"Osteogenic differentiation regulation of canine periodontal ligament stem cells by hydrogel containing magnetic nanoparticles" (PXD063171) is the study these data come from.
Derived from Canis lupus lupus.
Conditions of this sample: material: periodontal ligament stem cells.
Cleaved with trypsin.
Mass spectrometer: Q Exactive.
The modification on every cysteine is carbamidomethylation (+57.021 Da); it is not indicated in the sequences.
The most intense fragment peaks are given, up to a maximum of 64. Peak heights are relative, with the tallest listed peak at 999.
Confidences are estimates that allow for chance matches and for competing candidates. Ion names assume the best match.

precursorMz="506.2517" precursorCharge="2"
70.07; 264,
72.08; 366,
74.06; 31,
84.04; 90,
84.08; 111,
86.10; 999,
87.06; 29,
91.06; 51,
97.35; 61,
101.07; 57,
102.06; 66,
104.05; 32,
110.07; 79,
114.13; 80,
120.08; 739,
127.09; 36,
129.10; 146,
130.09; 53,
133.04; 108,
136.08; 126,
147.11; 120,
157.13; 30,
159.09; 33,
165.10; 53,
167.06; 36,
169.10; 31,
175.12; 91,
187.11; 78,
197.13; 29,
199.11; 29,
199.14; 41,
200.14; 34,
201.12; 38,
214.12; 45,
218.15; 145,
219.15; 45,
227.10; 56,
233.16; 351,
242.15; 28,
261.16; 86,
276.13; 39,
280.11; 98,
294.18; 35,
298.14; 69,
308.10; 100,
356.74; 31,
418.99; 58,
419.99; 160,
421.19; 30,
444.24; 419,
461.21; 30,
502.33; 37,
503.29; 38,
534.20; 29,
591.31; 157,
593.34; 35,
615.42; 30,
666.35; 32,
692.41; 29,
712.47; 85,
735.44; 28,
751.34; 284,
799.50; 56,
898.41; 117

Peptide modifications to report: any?
None.

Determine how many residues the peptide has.
8 residues long.

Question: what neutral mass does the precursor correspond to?
1010.489 Da, the result of (m/z minus 1.00728) times 2.

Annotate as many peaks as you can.
147.11  y1 +K
218.15  y2 +A
444.24  y4 +PE
591.31  y5 +F
751.34  y6 +C
898.41  y7 +F
261.16  b2 +LF
421.19  b3 +C
129.10  y1-H2O
130.09  y1-NH3
200.14  y2-H2O
201.12  y2-NH3
233.16  a2
199.11  int PE-CO
227.10  int PE
280.11  int FC-CO
298.14  int PEA
308.10  int FC
534.20  int CFPE
70.07  Imm-P
84.04  Imm-E-H2O
84.08  Imm-K-NH3
86.10  Imm-L/I
102.06  Imm-E
120.08  Imm-F
133.04  Imm-C(cam)

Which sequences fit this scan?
{"LFCFPEAK": "99%"}

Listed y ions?
y1, y2, y4, y5, y6 and y7.

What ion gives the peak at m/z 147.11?
m/z 147.11 is identified as y1, representing the last residue (K), charge 1+.